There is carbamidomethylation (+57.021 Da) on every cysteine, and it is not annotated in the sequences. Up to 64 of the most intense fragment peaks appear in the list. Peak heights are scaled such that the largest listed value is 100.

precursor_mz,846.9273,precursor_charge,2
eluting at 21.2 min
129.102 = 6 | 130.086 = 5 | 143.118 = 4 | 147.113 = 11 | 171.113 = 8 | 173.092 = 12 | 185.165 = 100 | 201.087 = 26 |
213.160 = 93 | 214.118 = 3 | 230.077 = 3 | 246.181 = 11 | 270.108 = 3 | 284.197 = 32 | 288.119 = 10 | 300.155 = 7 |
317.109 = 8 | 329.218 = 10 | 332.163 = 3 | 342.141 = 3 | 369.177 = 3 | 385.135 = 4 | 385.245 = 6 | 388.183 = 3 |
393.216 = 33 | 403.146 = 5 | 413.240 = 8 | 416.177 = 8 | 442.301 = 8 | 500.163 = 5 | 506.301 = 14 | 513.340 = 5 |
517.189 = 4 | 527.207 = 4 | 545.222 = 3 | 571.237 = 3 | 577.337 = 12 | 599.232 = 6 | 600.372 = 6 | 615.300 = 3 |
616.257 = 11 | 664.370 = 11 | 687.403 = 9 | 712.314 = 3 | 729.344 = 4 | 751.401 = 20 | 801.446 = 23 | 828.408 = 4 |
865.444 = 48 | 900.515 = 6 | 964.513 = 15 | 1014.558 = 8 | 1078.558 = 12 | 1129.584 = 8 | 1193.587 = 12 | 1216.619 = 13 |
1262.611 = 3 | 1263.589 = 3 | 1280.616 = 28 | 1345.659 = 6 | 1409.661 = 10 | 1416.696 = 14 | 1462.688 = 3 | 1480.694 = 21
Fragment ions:
* 129.102 = y1-H2O
* 130.086 = y1-NH3
* 143.118 = int(VA-CO)
* 147.113 = y1
* 171.113 = int(VA)
* 173.092 = int(AE-CO)
* 185.165 = a2
* 201.087 = int(AE)
* 213.160 = b2
* 214.118 = int(NV)
* 230.077 = int(DN)
* 246.181 = y2
* 270.108 = int(AES-H2O)
* 284.197 = b3
* 288.119 = int(AES)
* 300.155 = int(VAE)
* 317.109 = int(SDN)
* 329.218 = y3-CH4SO
* 332.163 = int(AIM(ox))
* 385.245 = a4
* 388.183 = int(VNSS)
* 393.216 = y3
* 403.146 = int(AESD)
* 413.240 = b4
* 416.177 = int(SDNV)
* 442.301 = y4-CH4SO
* 506.301 = y4
* 513.340 = y5-CH4SO
* 577.337 = y5
* 600.372 = y6-CH4SO
* 615.300 = b6
* 664.370 = y6
* 687.403 = y7-CH4SO
* 712.314 = b7-NH3
* 729.344 = b7
* 751.401 = y7
* 801.446 = y8-CH4SO
* 828.408 = b8
* 865.444 = y8
* 900.515 = y9-CH4SO
* 964.513 = y9
* 1014.558 = y10-CH4SO
* 1078.558 = y10
* 1129.584 = y11-CH4SO
* 1193.587 = y11
* 1216.619 = y12-CH4SO
* 1262.611 = y12-H2O
* 1263.589 = y12-NH3
* 1280.616 = y12
* 1345.659 = y13-CH4SO
* 1409.661 = y13
* 1416.696 = y14-CH4SO
* 1462.688 = y14-H2O
* 1480.694 = y14
Peptide call: IVAESDNVNSSAIM(ox)VK, firm, 99%
Molecular formula: C70H121N19O27S; Monoisotopic mass: 1691.8400 Da; Cleavages seen: 14 of 15; Neutral mass: 1691.840 Da

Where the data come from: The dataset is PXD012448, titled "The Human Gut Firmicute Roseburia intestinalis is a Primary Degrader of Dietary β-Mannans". Species sampled: Roseburia intestinalis L1-82. The peptides come from proteins digested with trypsin. Instrument: Q Exactive, HCD.